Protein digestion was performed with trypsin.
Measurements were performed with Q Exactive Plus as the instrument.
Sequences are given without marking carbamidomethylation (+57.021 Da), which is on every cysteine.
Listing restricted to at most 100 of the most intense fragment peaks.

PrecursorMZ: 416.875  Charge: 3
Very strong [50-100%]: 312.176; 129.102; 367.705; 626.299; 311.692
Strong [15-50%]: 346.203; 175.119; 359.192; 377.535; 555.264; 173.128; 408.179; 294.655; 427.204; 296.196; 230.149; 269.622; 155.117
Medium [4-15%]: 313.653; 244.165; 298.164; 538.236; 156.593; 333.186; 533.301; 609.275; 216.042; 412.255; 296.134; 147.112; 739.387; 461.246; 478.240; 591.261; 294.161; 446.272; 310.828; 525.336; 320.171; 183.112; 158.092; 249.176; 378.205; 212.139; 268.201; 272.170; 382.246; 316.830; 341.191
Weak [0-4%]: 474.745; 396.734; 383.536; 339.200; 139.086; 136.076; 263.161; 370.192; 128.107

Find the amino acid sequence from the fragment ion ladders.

Since the precursor at m/z 416.875 has charge 3+, its neutral mass is 1247.603 Da.

The y ions, taken from the C-terminus, build up from water plus a proton (19.018):
y1 175.119: +156.101 = R
y2 312.176: +137.057 = H
y3 427.204: +115.028 = D
y4 555.264: +128.060 = Q
y5 626.299: +71.035 = A
y6 739.387: +113.088 = L/I
Difference between MH+ and the last y ion: 509.22 = an unread stretch

That gives <509.22>LAQDHR; these steps do not settle the rest. L is written for L/I.

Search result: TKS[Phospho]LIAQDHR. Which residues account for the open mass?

509.22 Da is TKS[Phospho]L, whose residues add up to 509.225.
The whole peptide comes to 1247.602 Da, against 1247.603 measured.

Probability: 98%
Fragment assignments:
y2 312.176
y5 626.299
y1 175.119
y4 555.264
y3 427.204
b2 230.149
y4-NH3^2+ 269.622
y5^2+ 313.653
y4-NH3 538.236
y2^2+ 156.593
y5-NH3 609.275
b4-H3PO4 412.255
y6 739.387
y8-H3PO4^2+ 461.246
b5-H3PO4 525.336
y1-NH3 158.092
b2-H2O 212.139
y6^2+ 370.192